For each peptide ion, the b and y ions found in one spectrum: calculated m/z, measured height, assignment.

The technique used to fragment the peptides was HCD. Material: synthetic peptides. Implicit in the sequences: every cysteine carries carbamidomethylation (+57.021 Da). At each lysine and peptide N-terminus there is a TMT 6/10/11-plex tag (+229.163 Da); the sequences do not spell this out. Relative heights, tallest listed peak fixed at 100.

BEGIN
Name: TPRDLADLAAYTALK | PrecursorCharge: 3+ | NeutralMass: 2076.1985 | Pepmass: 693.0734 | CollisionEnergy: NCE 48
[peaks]
292.690 = 5.0 <b3++>
331.218 = 19.0 <b1>
350.203 = 23.0 <b4++>
376.276 = 46.0 <y1>
406.745 = 3.0 <b5++>
428.271 = 7.0 <b2>
442.264 = 6.0 <b6++>
489.360 = 25.0 <y2>
499.777 = 100.0 <b7++>
556.319 = 16.0 <b8++>
560.397 = 19.0 <y3>
584.372 = 2.0 <b3>
591.838 = 18.0 <b9++>
627.356 = 7.0 <b10++>
661.445 = 13.0 <y4>
699.399 = 3.0 <b4>
708.888 = 1.0 <b11++>
824.508 = 4.0 <y5>
883.520 = 1.0 <b6>
895.545 = 2.0 <y6>
998.547 = 14.0 <b7>
1111.631 = 2.0 <b8>
1182.668 = 3.0 <b9>
1253.705 = 1.0 <b10>
END

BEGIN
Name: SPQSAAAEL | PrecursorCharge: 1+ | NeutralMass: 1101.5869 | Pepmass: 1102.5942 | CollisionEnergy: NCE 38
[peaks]
261.145 = 1.0 <y2>
317.202 = 100.0 <b1>
332.182 = 2.0 <y3>
414.255 = 4.0 <b2>
542.314 = 42.0 <b3>
629.346 = 62.0 <b4>
700.383 = 60.0 <b5>
771.420 = 49.0 <b6>
786.399 = 6.0 <y8>
842.457 = 24.0 <b7>
971.500 = 14.0 <b8>
END

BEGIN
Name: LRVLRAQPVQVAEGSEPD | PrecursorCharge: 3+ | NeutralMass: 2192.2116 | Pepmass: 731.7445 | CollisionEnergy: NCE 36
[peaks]
134.045 = 4.0 <y1>
231.098 = 100.0 <y2>
343.254 = 1.0 <b1>
499.355 = 2.0 <b2>
533.856 = 2.0 <b7++>
631.917 = 4.0 <b9++>
695.946 = 14.0 <b10++>
745.480 = 8.0 <b11++>
780.999 = 8.0 <b12++>
845.520 = 11.0 <b13++>
874.031 = 7.0 <b14++>
917.547 = 6.0 <b15++>
982.068 = 12.0 <b16++>
END

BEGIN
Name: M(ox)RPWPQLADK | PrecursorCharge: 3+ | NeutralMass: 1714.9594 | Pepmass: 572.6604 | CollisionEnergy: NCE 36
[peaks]
267.157 = 4.0 <b2++>
338.216 = 1.0 <y4++>
376.276 = 95.0 <y1>
402.245 = 1.0 <y5++>
408.723 = 5.0 <b4++>
450.771 = 24.0 <y6++>
457.249 = 2.0 <b5++>
491.303 = 50.0 <y2>
521.279 = 12.0 <b6++>
533.307 = 4.0 <b2>
543.811 = 2.0 <y7++>
562.340 = 100.0 <y3>
577.821 = 5.0 <b7++>
592.337 = 2.0 <y8++>
630.359 = 3.0 <b3>
670.388 = 35.0 <y9++>
675.424 = 67.0 <y4>
803.482 = 19.0 <y5>
900.535 = 55.0 <y6>
1086.615 = 3.0 <y7>
1183.667 = 16.0 <y8>
1340.698 = 9.0 <b9>
END

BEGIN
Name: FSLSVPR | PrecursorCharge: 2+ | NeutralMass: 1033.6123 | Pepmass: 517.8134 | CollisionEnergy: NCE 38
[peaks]
175.119 = 41.0 <y1>
272.172 = 37.0 <y2>
371.240 = 6.0 <y3>
377.239 = 22.0 <b1>
458.272 = 11.0 <y4>
464.271 = 19.0 <b2>
571.356 = 9.0 <y5>
577.355 = 29.0 <b3>
658.388 = 30.0 <y6>
664.387 = 100.0 <b4>
763.455 = 36.0 <b5>
END

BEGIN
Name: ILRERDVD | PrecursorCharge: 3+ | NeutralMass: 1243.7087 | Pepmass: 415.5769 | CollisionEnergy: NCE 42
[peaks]
134.045 = 31.0 <y1>
233.113 = 4.0 <y2>
306.723 = 26.0 <b3++>
343.254 = 100.0 <b1>
371.245 = 17.0 <b4++>
449.295 = 3.0 <b5++>
451.738 = 11.0 <y7++>
456.338 = 27.0 <b2>
504.241 = 12.0 <y4>
556.343 = 5.0 <b7++>
633.284 = 13.0 <y5>
741.482 = 7.0 <b4>
END

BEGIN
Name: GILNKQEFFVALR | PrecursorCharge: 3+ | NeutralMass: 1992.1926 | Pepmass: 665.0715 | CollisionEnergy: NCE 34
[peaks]
175.119 = 100.0 <y1>
621.385 = 50.0 <b7++>
694.919 = 50.0 <b8++>
768.453 = 50.0 <b9++>
853.506 = 50.0 <b11++>
854.011 = 50.0 <y12++>
END

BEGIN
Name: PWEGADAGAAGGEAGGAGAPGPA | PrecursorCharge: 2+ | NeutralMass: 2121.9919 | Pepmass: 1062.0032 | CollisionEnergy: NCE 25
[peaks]
187.108 = 26.0 <y2>
244.129 = 8.0 <y3>
341.182 = 100.0 <y4>
412.219 = 5.0 <y5>
469.241 = 2.0 <y6>
642.345 = 2.0 <b3>
654.321 = 2.0 <y9>
725.358 = 1.0 <y10>
770.403 = 2.0 <b5>
885.430 = 5.0 <b6>
956.468 = 3.0 <b7>
968.443 = 1.0 <y13>
1013.489 = 2.0 <b8>
1084.526 = 6.0 <b9>
1155.563 = 7.0 <b10>
1212.585 = 2.0 <b11>
1269.606 = 1.0 <b12>
1398.649 = 3.0 <b13>
1469.686 = 4.0 <b14>
1526.707 = 1.0 <b15>
1583.729 = 1.0 <b16>
1654.766 = 4.0 <b17>
1711.787 = 2.0 <b18>
1782.824 = 18.0 <b19>
END

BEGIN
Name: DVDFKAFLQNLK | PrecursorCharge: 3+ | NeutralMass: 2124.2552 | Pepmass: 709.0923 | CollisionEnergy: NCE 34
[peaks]
345.197 = 33.3 <b1>
376.276 = 33.3 <y1>
559.292 = 66.7 <b3>
641.366 = 66.7 <b7++>
697.908 = 66.7 <b8++>
761.937 = 33.3 <b9++>
783.992 = 100.0 <y9++>
END

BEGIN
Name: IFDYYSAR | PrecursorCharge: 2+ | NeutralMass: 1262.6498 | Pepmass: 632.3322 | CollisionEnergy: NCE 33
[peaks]
175.119 = 47.0 <y1>
246.156 = 5.0 <y2>
333.188 = 3.0 <y3>
343.254 = 33.0 <b1>
490.323 = 9.0 <b2>
496.251 = 5.0 <y4>
605.350 = 98.0 <b3>
659.315 = 100.0 <y5>
768.413 = 31.0 <b4>
774.342 = 7.0 <y6>
921.410 = 29.0 <y7>
931.476 = 15.0 <b5>
1018.508 = 12.0 <b6>
1089.545 = 8.0 <b7>
END

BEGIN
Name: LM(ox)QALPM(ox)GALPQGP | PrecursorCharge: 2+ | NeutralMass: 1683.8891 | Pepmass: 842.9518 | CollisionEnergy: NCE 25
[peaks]
173.092 = 2.0 <y2>
301.151 = 2.0 <y3>
398.203 = 100.0 <y4>
511.287 = 7.0 <y5>
689.385 = 3.0 <b4>
802.469 = 35.0 <b5>
883.434 = 7.0 <y9>
1046.558 = 1.0 <b7>
1174.616 = 11.0 <b9>
1287.700 = 78.0 <b10>
END

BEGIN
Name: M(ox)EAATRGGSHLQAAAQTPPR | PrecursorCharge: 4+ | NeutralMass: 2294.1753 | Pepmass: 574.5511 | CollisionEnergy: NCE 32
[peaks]
175.119 = 4.0 <y1>
185.116 = 5.0 <y3++>
272.172 = 4.0 <y2>
369.224 = 38.0 <y3>
415.207 = 29.0 <b10+++>
452.901 = 14.0 <b11+++>
453.239 = 7.0 <b6++>
470.272 = 33.0 <y4>
495.587 = 95.0 <b12+++>
506.248 = 4.0 <b2>
510.261 = 2.0 <b8++>
519.266 = 81.0 <b13+++>
526.796 = 2.0 <y10++>
542.945 = 38.0 <b14+++>
553.777 = 13.0 <b9++>
566.625 = 18.0 <b15+++>
597.319 = 6.0 <y18+++>
598.331 = 35.0 <y5>
609.311 = 13.0 <b16+++>
622.306 = 100.0 <b10++>
642.993 = 4.0 <b17+++>
669.368 = 49.0 <y6>
678.848 = 51.0 <b11++>
740.405 = 40.0 <y7>
742.878 = 7.0 <b12++>
778.396 = 3.0 <b13++>
811.442 = 58.0 <y8>
813.915 = 6.0 <b14++>
849.433 = 7.0 <b15++>
939.501 = 18.0 <y9>
END

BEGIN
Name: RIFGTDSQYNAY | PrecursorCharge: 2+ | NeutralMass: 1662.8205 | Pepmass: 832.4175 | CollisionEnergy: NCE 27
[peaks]
182.081 = 4.0 <y1>
253.118 = 5.0 <y2>
367.161 = 2.0 <y3>
386.271 = 3.0 <b1>
460.264 = 27.0 <b6++>
499.355 = 1.0 <b2>
503.780 = 3.0 <b7++>
530.225 = 2.0 <y4>
567.809 = 25.0 <b8++>
646.424 = 3.0 <b3>
649.341 = 28.0 <b9++>
703.445 = 1.0 <b4>
706.362 = 100.0 <b10++>
741.881 = 59.0 <b11++>
745.315 = 2.0 <y6>
804.493 = 1.0 <b5>
919.520 = 18.0 <b6>
1006.552 = 3.0 <b7>
1134.610 = 11.0 <b8>
1297.674 = 8.0 <b9>
1411.717 = 4.0 <b10>
1482.754 = 1.0 <b11>
END